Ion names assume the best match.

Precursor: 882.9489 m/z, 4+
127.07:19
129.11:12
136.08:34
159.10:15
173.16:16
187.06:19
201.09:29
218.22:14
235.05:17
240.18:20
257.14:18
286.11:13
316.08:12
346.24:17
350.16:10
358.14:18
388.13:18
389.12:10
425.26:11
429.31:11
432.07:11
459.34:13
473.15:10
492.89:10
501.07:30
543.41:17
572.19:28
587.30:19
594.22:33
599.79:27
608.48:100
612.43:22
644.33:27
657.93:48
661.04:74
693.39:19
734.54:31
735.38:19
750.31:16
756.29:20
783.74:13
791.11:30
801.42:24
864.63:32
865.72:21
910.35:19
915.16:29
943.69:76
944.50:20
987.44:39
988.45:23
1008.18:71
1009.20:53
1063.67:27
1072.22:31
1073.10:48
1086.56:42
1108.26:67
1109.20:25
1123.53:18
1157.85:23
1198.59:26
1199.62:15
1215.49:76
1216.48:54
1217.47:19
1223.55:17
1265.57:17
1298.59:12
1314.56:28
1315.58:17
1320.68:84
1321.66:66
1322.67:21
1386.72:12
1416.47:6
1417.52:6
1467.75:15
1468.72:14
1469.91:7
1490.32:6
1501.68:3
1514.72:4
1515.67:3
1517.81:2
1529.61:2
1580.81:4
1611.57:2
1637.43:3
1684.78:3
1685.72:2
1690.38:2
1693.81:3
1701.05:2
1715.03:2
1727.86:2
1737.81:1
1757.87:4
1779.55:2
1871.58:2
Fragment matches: 218.22 y_2, 346.24 y_3, 459.34 y_4, 587.30 y_6, 801.42 y_8, 987.44 y_10, 1086.56 y_11, 1223.55 y_12, 612.43 y_12^2, 1320.68 y_13, 661.04 y_13^2, 1467.75 y_14, 734.54 y_14^2, 1580.81 y_15, 791.11 y_15^2, 1727.86 y_16, 864.63 y_16^2, 915.16 y_17^2, 943.69 y_18^2, 1008.18 y_19^2, 1072.22 y_20^2, 1108.26 y_21^2, 1157.85 y_22^2, 432.07 b_3, 1215.49 b_9, 608.48 b_9^2, 1314.56 b_10, 657.93 b_10^2, 693.39 b_11^2, 1514.72 b_12, 910.35 b_23^3, 129.11 y_1-H2O, 201.09 y_2-NH3, 1063.67 y_20-H2O^2, 1198.59 b_9-NH3, 257.14 a_2, 1298.59 b_22-NH3^2 or b_22-H2O^2, 136.08 imm(Y), 988.45 y_10 M+1, 1199.62 b_9-NH3 M+1, 1216.48 b_9 M+1, 1315.58 b_10 M+1, 1321.66 y_13 M+1, 1468.72 y_14 M+1, 1515.67 b_12 M+1
Suggested sequence: K[Carbamyl]LFDRYYGEVAEEGTFLFPHVADTLGALQAK (0.90)
Modified residues: carbamylation on K1 | Elemental formula: C163H242N40O48 | Monoisotopic mass: 3527.7725 Da | Observed mass: 3527.766 Da

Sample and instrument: Enzyme: trypsin. Spectra were acquired by HCD fragmentation; the instrument was Orbitrap Fusion. Fragments were measured at unit resolution, so match them within 0.5 m/z.